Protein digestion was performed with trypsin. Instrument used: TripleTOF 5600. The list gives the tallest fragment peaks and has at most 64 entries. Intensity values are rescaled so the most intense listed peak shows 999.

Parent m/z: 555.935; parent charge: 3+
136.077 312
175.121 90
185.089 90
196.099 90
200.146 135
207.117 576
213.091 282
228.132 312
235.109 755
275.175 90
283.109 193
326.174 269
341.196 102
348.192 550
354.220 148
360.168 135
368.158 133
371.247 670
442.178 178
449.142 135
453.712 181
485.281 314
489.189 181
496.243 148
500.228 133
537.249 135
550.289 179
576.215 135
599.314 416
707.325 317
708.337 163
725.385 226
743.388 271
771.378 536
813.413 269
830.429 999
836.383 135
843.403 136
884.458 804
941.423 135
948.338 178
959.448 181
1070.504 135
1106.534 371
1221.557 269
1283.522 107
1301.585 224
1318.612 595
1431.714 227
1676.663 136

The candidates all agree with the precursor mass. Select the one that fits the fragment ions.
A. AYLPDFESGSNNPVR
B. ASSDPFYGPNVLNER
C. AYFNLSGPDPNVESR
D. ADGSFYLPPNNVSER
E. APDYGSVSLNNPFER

It's A: AYLPDFESGSNNPVR. Number of matched b and y ions: 13 for A, 1 for B, 4 for C, 2 for D and 1 for E.

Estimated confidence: 99%
Peak assignments: 175.121 y1, 371.247 y3, 485.281 y4, 599.314 y5, 743.388 y7, 830.429 y8, 959.448 y9, 1106.534 y10, 1221.557 y11, 1318.612 y12, 1431.714 y13, 235.109 b2, 348.192 b3, 836.383 b7, 354.220 y3-NH3, 725.385 y7-H2O, 1301.585 y12-NH3, 207.117 a2, 326.174 internal LPD, 136.077 imm. Y